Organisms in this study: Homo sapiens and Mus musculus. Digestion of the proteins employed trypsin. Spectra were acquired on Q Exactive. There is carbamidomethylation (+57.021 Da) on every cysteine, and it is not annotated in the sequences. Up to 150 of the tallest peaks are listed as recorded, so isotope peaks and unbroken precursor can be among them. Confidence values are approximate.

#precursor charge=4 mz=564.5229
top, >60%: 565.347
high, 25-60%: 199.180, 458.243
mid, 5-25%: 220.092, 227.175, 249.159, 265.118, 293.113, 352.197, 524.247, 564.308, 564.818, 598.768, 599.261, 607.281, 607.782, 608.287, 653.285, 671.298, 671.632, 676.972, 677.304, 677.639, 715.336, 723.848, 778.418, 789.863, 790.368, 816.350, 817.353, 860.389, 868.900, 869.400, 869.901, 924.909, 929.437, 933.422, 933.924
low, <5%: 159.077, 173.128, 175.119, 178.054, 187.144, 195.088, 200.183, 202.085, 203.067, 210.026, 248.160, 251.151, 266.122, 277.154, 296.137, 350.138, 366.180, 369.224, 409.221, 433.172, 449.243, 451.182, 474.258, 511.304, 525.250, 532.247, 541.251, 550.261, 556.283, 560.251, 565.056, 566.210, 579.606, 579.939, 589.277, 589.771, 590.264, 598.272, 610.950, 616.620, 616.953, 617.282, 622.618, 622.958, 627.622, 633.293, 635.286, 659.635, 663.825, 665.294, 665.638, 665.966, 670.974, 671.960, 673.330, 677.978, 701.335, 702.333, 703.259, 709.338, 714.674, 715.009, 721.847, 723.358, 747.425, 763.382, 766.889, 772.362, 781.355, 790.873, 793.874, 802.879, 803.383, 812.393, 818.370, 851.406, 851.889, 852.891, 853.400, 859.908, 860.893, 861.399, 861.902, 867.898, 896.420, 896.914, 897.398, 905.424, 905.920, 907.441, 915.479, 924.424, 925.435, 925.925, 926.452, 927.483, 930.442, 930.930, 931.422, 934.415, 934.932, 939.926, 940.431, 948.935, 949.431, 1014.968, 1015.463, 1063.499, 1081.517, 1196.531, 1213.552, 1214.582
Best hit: ILYEGTHLDPERKHN[Deamidated]GSSSN (0.85); or anything else (0.15)
Cleavages seen: 11 of 19
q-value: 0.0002
Measured neutral mass: 2254.062 Da
Order taken from the database: G5-T6, H7-L8, P10-K13, G16-S18, S19-N20
Fragment matches: 220.09 y2 +SN | 451.18 y5 +GSS | 566.21 y6 +N[Deamidated] | 703.26 y7 +H | 1213.55 y11 | 607.28 y11++ | 789.86 y14++ +HLD | 868.90 y16++ +GT | 579.61 y16+++ | 933.42 y17++ +E | 622.62 y17+++ | 1014.97 y18++ +Y | 676.97 y18+++ | 714.67 y19+++ +L | 227.18 b2 +IL | 927.48 b8 | 202.09 y2-H2O | 203.07 y2-NH3 | 433.17 y5-H2O | 1196.53 y11-NH3 | 598.27 y11-H2O++ | 598.77 y11-NH3++ | 781.36 y14-NH3++ | 859.91 y16-H2O++ | 860.39 y16-NH3++ | 924.42 y17-H2O++ | 924.91 y17-NH3++ | 199.18 a2 | 296.14 int GTH | 350.14 int YEG | 352.20 int THL | 366.18 int HLD | 409.22 int GTHL | 763.38 int PERKHN[Deamidated] | 200.18 a2 M+1 | 579.94 y16+++ M+1 | 607.78 y11++ M+1 | 608.29 y11++ M+2 | 622.96 y17+++ M+1 | 677.30 y18+++ M+1 | 677.64 y18+++ M+2 | 677.98 y18+++ M+3 | 715.01 y19+++ M+1 | 790.37 y14++ M+1 | 790.87 y14++ M+2 | 860.89 y16-NH3++ M+1 | 861.40 y16-NH3++ M+2 | 861.90 y16-NH3++ M+3 | 869.40 y16++ M+1 | 869.90 y16++ M+2 | 933.92 y17++ M+1 | 1015.46 y18++ M+1